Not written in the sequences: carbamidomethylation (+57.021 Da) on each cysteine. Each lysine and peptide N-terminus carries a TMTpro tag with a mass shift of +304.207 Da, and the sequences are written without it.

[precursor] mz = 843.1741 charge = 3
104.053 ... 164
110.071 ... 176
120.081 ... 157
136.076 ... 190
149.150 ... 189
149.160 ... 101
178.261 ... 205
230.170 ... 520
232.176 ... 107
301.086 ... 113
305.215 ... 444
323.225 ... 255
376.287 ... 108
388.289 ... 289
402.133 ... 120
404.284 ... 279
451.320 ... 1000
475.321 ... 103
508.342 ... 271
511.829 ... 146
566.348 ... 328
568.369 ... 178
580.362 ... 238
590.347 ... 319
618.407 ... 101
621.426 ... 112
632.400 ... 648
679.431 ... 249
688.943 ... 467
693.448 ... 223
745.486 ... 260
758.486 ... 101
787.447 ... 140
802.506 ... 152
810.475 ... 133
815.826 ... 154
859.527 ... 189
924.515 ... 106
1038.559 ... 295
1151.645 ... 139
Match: VADKIQLINNMLDK (0.99)
Elemental formula: C94[13C]21H198N22[15N]6O31S
Calculated mass: 2526.5025 Da
Intensity explained: 60%
Bond coverage: 13 of 13
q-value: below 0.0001
Residues the ladder does not order: none
Labelled peaks: imm. M = 104.053 | whole tag = 305.215 | a1 = 376.287 | b1 = 404.284 | y1 = 451.320 | b2 = 475.321 | b4(2+) = 511.829 | y2 = 566.348 | b5(2+) = 568.369 | b3 = 590.347 | b6(2+) = 632.400 | y3 = 679.431 | b7(2+) = 688.943 | b8(2+) = 745.486 | b9(2+) = 802.506 | y4 = 810.475 | b10(2+) = 859.527 | y5 = 924.515 | y6 = 1038.559 | y7 = 1151.645

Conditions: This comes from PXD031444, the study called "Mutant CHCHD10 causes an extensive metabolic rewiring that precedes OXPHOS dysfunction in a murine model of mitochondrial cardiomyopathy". Organism of origin: Mus musculus. Digestion protease: trypsin. Instrument and fragmentation method: Orbitrap Fusion Lumos, HCD.